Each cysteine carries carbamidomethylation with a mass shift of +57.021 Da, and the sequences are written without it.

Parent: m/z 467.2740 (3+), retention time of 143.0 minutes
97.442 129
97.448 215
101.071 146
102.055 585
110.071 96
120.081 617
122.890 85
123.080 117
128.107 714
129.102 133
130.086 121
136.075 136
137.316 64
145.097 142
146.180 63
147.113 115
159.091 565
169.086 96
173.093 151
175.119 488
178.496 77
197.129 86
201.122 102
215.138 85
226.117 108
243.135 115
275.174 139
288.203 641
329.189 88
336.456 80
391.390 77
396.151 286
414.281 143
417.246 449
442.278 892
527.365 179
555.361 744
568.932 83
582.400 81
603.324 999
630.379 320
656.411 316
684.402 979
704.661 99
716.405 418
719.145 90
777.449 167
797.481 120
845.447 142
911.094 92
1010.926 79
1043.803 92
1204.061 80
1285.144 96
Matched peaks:
- y(1) +R, 175.119
- y(2) +L, 288.203
- y(3) +E, 417.246
- y(4) +W, 603.324
- y(5) +L, 716.405
- y(6) +E, 845.447
- b(3) +RTA, 329.189
- b(4) +L, 442.278
- b(5) +L, 555.361
- b(6) +E, 684.402
- b(7) +L, 797.481
- a(4), 414.281
- a(5), 527.365
- a(6), 656.411
- internal TA-CO, 145.097
- internal TA, 173.093
- internal LE-CO, 215.138
- internal LE, 243.135
- immonium E, 102.055
- immonium W, 159.091
Candidates, best first:
  RTALLELWELR	99%
Mods: none; Calculated monoisotopic mass: 1398.7983 Da; Error: +1.3 ppm; Share of listed intensity explained: 62%; Backbone bonds with an ion: 8 of 10; Protein match: Spectrin alpha chain, non-erythrocytic 1 (Sptan1, P16546); Neutral mass: 1398.800 Da; Termini: one end was not made by the enzyme

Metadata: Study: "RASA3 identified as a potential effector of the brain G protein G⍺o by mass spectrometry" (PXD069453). Sample: Mus musculus. Sample conditions: material: whole brain lysate immunoprecipitate; treatment: control IgG IP; extract: gel plug in-gel tryptic digest. Digestion of the proteins employed trypsin. Acquisition details: instrument Q Exactive Plus, fragmentation HCD.